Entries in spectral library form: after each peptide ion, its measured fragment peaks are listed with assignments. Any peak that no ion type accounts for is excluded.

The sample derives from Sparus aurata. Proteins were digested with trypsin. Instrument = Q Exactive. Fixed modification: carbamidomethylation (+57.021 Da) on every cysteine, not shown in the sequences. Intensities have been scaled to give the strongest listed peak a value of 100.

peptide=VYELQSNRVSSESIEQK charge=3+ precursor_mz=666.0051
147.11 21 y1
173.13 5 int SI-CO
201.12 6 int SI
235.14 100 a2
242.15 4 int LQ
257.16 16 y2-H2O
258.11 4 int EQ
258.14 26 y2-NH3
263.14 45 b2
265.12 8 int YE-CO
275.17 19 y2
293.11 16 int YE
386.20 17 y3-H2O
392.18 18 b3
404.21 11 y3
517.30 4 y4
604.33 10 y5
682.34 20 y12^2
737.86 9 y13-NH3^2
746.37 28 y13^2
794.40 4 y14-NH3^2
794.90 6 y14-NH3^2+i
802.91 39 y14^2
820.40 5 y7
858.42 10 y15-H2O^2
858.92 16 y15-NH3^2
867.43 63 y15^2
907.43 8 y8
948.96 29 y16^2
Match confidence: confident, 99%